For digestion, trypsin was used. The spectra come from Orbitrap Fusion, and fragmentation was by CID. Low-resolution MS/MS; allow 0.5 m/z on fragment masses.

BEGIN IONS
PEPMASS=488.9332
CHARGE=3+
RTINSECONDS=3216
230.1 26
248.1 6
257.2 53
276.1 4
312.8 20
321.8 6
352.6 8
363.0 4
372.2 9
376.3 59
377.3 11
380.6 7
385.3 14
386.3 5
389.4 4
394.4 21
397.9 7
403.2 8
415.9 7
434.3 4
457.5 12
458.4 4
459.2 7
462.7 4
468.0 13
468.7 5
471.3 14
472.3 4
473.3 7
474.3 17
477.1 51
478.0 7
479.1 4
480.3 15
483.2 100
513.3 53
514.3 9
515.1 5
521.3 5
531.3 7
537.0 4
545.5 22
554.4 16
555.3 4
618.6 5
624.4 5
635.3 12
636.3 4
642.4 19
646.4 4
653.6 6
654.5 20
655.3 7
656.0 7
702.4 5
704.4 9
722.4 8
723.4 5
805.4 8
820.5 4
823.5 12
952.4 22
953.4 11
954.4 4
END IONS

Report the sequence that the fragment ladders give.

The precursor m/z of 488.9332 at charge 3+ translates to a neutral mass of 1463.778 Da.

Reading the y ions from the C-terminus, with water plus a proton (19.018) as the start:
y1 376.3: +357.3 = K(+229.16)
y2 513.3: +137.0 = H
y3 642.4: +129.1 = E
MH+ - last y ion: 822.4 = an unresolved gap

b series from the N-terminal end, starting value H+ (1.007):
b2 434.3: +433.3 = maybe F + G, or G + M(+15.99), after taking off the terminal +229.16; order not shown
b3 521.3: +87.0 = S
b4 635.3: +114.0 = N
b5 722.4: +87.1 = S
b6 823.5: +101.1 = T
b7 952.4: +128.9 = E
Last b ion to MH+ minus water: 494.4 = maybe H + K(+229.16); order not shown

So far the sequence reads <gap 433.3>SNSTEHK[+229.1629], with masses in place of the unread parts.

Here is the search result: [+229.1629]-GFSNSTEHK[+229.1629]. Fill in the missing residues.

[+229.1629]-GF accounts for the 433.3 gap (calc. 433.253).
Whole peptide: calculated 1463.777 Da, measured 1463.778.

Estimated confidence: secure
Matched peaks:
* 483.2 = p-H2O^3
* 376.3 = y(1)
* 513.3 = y(2)
* 257.2 = y(2)^2
* 477.1 = b(7)^2
* 952.4 = b(7)
* 545.5 = b(8)^2
* 642.4 = y(3)
* 468.0 = b(7)-H2O^2
* 823.5 = b(6)
* 635.3 = b(4)
* 377.3 = y(1)+i
* 953.4 = b(7)+i
* 514.3 = y(2)+i
* 372.2 = y(4)^2
* 704.4 = b(5)-H2O
* 722.4 = b(5)
* 415.9 = y(5)^2
* 624.4 = y(3)-H2O
* 521.3 = b(3)
* 636.3 = b(4)+i
* 434.3 = b(2)